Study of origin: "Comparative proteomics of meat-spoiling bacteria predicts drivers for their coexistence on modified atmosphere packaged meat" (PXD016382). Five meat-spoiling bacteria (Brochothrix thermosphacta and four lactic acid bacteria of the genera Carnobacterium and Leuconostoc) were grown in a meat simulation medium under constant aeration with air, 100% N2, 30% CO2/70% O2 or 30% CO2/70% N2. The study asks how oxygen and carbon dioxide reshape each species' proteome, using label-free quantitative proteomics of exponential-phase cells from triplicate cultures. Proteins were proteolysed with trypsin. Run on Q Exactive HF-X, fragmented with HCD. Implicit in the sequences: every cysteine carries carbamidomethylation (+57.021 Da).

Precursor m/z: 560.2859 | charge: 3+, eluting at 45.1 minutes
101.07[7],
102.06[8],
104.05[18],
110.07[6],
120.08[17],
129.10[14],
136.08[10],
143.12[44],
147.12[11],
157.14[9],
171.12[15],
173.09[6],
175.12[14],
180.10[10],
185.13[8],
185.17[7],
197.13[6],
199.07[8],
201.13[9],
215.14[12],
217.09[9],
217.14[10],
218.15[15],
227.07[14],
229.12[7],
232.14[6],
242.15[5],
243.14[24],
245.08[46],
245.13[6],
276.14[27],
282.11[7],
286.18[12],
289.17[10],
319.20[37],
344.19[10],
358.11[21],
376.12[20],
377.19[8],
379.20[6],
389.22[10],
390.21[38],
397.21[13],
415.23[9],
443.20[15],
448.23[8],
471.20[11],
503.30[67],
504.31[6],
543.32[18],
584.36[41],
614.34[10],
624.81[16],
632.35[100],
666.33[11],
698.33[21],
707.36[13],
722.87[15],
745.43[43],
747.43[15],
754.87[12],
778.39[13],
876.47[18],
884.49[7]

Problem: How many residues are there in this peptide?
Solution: A total of 14 residues.

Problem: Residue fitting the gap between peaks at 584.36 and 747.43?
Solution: The peaks are 163.07 apart, matching tyrosine (Y) with residue mass 163.06.

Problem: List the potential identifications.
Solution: AVIM[+15.9949]GCFHYPAQLR, 0.99

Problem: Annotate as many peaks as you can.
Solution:
m/z 101.07: Imm-Q
m/z 104.05: Imm-M
m/z 110.07: Imm-H
m/z 120.08: Imm-F
m/z 136.08: Imm-Y
m/z 143.12: a2
m/z 171.12: b2
m/z 175.12: y1
m/z 584.36: y5
m/z 624.81: y10²⁺
m/z 666.33: y11-CH4SO²⁺
m/z 698.33: y11²⁺
m/z 722.87: y12-CH4SO²⁺
m/z 747.43: y6
m/z 754.87: y12²⁺
m/z 884.49: y7
Probable co-eluting peptide: EDMLELTNR, charge 2, m/z 560.78; its peaks: b2 245.08, y2 289.17, b3 376.12, y3 390.21, y4 503.30, y5 632.35, y6 745.43, y7 876.47